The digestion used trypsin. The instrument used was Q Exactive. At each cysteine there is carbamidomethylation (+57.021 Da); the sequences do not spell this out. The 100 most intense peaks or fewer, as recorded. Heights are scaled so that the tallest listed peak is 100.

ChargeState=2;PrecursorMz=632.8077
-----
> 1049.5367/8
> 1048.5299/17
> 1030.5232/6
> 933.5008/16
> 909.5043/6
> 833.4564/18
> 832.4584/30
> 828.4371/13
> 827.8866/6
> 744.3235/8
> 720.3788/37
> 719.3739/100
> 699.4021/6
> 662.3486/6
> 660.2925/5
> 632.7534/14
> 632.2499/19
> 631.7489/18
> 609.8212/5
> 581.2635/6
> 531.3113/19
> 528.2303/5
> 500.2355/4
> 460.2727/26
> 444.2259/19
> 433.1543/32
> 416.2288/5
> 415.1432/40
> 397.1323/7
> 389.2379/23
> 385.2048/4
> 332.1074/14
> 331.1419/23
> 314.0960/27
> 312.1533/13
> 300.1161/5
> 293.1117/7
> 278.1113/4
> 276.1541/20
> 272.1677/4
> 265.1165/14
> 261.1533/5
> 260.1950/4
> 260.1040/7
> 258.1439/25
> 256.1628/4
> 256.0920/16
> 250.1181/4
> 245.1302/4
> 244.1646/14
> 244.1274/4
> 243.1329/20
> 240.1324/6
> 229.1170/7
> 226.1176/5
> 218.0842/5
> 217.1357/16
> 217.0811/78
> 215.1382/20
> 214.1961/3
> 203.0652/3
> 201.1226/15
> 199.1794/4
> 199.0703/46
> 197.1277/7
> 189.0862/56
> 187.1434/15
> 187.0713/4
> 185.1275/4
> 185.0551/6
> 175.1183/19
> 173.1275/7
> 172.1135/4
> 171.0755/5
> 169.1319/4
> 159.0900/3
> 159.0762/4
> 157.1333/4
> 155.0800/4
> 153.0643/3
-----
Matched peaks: y2 at 276.15 | y3 at 389.24 | y4 at 460.27 | y5 at 531.31 | y6 at 662.35 | y7 at 719.37 | y8 at 832.46 | y9 at 933.50 | y10 at 1048.53 | b2 at 217.08 | b3 at 332.11 | b4 at 433.15 | y2-H2O at 258.14 | y10-H2O at 1030.52 | b2-H2O at 199.07 | b3-H2O at 314.10 | b4-H2O at 415.14 | b5-H2O at 528.23 | a2 at 189.09 | AI-CO internal at 157.13 | AI internal at 185.13 | TL-CO internal at 187.14 | TL-H2O internal at 197.13 | TL internal at 215.14 | IE internal at 243.13 | AAI internal at 256.16 | GMA internal at 260.10 | GMAA internal at 331.14 | AAIE internal at 385.20 | b2 M+1 at 218.08 | y7 M+1 at 720.38 | y8 M+1 at 833.46 | y10 M+1 at 1049.54
Proposed sequence: DTDTLGMAAIEK (confident, 99%)
Mods: none
Molecular formula: C52H89N13O21S
Theoretical neutral mass: 1263.6017 Da
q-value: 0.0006
Residues the ladder does not order: D1-T2, E11-K12